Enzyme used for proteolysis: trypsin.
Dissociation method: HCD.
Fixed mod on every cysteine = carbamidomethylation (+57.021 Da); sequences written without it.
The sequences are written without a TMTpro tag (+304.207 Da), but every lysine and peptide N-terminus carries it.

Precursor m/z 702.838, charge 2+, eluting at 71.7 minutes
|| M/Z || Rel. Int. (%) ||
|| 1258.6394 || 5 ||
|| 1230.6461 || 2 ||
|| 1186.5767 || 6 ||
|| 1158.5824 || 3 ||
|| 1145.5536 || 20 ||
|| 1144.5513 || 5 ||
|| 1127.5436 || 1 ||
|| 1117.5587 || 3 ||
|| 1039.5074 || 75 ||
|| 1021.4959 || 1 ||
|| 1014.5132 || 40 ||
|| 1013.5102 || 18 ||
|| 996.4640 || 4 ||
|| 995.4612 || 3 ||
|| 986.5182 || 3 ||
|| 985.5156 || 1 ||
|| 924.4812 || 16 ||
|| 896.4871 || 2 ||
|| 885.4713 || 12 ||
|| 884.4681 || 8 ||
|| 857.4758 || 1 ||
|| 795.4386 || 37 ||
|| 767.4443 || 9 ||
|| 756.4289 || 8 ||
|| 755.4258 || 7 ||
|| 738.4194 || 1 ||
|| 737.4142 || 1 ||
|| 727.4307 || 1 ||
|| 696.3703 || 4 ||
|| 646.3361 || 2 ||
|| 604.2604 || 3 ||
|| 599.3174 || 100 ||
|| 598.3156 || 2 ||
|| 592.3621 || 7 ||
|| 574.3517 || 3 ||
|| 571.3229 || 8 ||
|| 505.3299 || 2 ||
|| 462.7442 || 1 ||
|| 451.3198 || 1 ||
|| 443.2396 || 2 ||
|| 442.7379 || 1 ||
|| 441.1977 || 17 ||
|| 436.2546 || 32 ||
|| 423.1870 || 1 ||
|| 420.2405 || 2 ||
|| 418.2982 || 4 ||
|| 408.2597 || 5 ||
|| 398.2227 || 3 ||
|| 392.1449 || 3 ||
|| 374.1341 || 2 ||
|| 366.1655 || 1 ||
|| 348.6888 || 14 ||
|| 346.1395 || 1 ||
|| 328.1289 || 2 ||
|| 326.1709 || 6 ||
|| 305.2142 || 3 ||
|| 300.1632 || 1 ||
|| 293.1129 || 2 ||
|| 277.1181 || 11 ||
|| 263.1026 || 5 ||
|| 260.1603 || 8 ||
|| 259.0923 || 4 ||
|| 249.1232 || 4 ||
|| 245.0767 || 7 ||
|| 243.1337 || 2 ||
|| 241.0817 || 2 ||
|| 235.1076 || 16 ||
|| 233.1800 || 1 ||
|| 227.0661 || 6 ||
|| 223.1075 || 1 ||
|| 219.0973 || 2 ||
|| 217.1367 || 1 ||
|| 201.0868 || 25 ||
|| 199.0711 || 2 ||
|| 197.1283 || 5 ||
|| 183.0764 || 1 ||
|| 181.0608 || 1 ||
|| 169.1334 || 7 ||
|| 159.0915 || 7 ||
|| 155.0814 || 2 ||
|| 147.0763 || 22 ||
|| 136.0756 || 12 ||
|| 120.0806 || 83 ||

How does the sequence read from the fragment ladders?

Precursor m/z 702.838 at 2+ works out to 1403.661 Da neutral mass.

b-ion ladder, read starting at the N-terminus, from a single proton (1.007):
b1 436.2546: +435.2473 = M with the terminal +304.21
b2 599.3174: +163.0628 = Y
b3 696.3703: +97.0529 = P
b4 795.4386: +99.0683 = V
b5 924.4812: +129.0426 = E
b6 1039.5074: +115.0262 = D
b7 1186.5767: +147.0693 = F
Difference between MH+ less water and the last b ion: 200.08 = a gap consistent with A + E

Reading, N- to C-terminus: MYPVEDF[200.08] (unresolved stretches are given as masses).

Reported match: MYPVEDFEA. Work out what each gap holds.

Gap 200.08 -> EA (200.080)
Total: 1403.660 Da calculated, 1403.661 Da from the precursor.

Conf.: confident, 99%
Annotated peaks: 120.0806 is F immonium; 136.0756 is Y immonium; 169.1334 is internal PV-CO; 197.1283 is internal PV; 201.0868 is y2-H2O+; 219.0973 is y2+; 227.0661 is internal ED-H2O; 235.1076 is internal DF-CO; 245.0767 is internal ED; 249.1232 is internal FE-CO; 263.1026 is internal DF; 277.1181 is internal FE; 305.2142 is tag ion; 326.1709 is internal PVE; 366.1655 is y3+; 374.1341 is internal EDF-H2O; 392.1449 is internal EDF; 408.2597 is a1+; 436.2546 is b1+; 441.1977 is internal PVED; 571.3229 is a2+; 599.3174 is b2+; 696.3703 is b3+; 767.4443 is a4+; 795.4386 is b4+; 896.4871 is a5+; 924.4812 is b5+; 1021.4959 is b6-H2O+; 1039.5074 is b6+; 1158.5824 is a7+; 1186.5767 is b7+